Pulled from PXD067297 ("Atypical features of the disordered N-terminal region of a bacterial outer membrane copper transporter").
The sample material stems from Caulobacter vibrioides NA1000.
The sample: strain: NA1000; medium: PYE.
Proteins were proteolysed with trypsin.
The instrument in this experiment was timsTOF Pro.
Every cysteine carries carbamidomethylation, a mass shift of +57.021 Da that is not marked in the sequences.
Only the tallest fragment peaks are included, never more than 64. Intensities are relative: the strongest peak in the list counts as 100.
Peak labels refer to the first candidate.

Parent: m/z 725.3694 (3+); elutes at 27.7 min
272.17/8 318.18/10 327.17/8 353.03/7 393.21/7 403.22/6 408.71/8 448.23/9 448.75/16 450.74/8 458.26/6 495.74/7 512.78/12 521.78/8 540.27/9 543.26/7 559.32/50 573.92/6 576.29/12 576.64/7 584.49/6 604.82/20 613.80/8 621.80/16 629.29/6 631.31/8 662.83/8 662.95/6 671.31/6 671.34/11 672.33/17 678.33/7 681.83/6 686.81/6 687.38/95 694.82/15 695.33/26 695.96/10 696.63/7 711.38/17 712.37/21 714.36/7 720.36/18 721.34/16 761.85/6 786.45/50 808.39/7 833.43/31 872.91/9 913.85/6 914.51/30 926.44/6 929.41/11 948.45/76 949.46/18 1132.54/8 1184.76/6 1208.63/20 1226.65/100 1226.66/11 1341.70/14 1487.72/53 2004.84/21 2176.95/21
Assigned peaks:
559.32,y5
687.38,y6
786.45,y7
914.51,y8
521.78,y9^2
1226.65,y11
1341.70,y12
671.34,y12^2
448.23,b3
576.29,b4
833.43,b7
948.45,b8
1132.54,b10
694.82,b12^2
1487.72,b13
808.39,b14^2
872.91,b15^2
448.75,y8-H2O^2
512.78,y9-H2O^2
1208.63,y11-H2O
604.82,y11-H2O^2
662.83,y12-NH3^2
408.71,b7-NH3^2
621.80,b11-H2O^2
540.27,internal PSQQV
Best match: YRQQSGLDPSQQVQEAALR (99%)
Mods: none; Elemental formula: C91H148N30O32; Calculated monoisotopic mass: 2173.0876 Da; Precursor error: -0.6 ppm; Bonds covered: 10 of 18; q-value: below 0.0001; From protein: NAD-specific glutamate dehydrogenase GdhZ (gdhZ, A0A0H3C571); Position in protein: 660-678; Precursor neutral mass: 2173.086 Da; Residues whose order the peaks leave open: Y1-Q3, S5-L7, P9-S10, A16-R19